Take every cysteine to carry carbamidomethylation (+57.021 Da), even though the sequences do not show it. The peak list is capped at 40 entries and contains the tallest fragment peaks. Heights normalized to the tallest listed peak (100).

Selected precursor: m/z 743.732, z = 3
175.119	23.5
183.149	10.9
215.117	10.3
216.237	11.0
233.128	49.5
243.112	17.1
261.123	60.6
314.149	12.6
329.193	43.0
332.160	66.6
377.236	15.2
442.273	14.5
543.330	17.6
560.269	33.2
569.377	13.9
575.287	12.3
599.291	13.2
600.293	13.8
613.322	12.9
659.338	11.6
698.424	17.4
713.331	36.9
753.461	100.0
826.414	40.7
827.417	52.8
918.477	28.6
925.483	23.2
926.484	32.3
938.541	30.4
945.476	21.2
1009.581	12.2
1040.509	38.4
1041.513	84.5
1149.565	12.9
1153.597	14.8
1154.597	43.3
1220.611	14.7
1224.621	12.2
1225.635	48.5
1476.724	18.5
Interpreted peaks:
- 175.119: y1
- 329.193: y3
- 442.273: y4
- 543.330: y5
- 753.461: y7
- 377.236: y7(2+)
- 938.541: y9
- 1009.581: y10
- 569.377: b5
- 698.424: b6
- 945.476: b8
- 1149.565: b10
- 575.287: b10(2+)
- 1220.611: b11
- 1476.724: b14
- 215.117: y2-NH3
Interpretation: RISIVESCFGAAGQPLTIPGR (0.99)
Modifications: only the fixed ones | Molecular formula: C97H161N29O29S | Measured neutral mass: 2228.174 Da

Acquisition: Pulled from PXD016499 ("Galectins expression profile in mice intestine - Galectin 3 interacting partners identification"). Taxon: Mus musculus. Conditions of this sample: strain: C57BL/6; material: jejunum enterocytes. Digest: trypsin. The method of fragmentation was HCD.